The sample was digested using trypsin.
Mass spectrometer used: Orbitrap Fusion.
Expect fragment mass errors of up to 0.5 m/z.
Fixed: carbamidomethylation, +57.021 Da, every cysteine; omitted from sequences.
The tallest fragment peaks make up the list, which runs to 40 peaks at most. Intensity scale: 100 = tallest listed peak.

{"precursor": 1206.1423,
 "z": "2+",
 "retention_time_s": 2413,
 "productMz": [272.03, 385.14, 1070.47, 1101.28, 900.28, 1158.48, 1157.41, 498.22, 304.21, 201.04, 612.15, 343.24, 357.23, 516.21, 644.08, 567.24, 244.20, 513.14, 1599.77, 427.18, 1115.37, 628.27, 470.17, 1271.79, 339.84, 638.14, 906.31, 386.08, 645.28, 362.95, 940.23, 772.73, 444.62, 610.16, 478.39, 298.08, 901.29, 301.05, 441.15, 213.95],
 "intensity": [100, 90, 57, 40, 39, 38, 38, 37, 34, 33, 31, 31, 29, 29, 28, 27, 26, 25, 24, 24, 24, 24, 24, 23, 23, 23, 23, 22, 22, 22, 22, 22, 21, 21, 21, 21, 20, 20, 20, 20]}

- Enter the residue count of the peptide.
  Number of residues: 22.

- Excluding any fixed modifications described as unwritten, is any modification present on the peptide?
  Modifications to report: none.

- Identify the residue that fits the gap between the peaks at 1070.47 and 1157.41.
  That is a gap of 86.94, so it matches serine (S) (residue mass 87.03).

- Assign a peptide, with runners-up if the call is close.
  AEALINSIEAEISGIQQQLVER
Probability correct: 0.99

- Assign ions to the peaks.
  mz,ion
201.04,b2
272.03,b3
304.21,y2
357.23,a4
385.14,b4
470.17,a5
498.22,b5
516.21,y4
612.15,b6
900.28,y7 or y16²⁺
1070.47,y9
1157.41,y10
1599.77,y14

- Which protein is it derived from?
  AaRS-interacting multifunctional protein 1 (AIMP1, A1Z7K8, Drosophila melanogaster), residues 43 to 64.

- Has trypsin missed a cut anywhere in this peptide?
  The peptide contains none.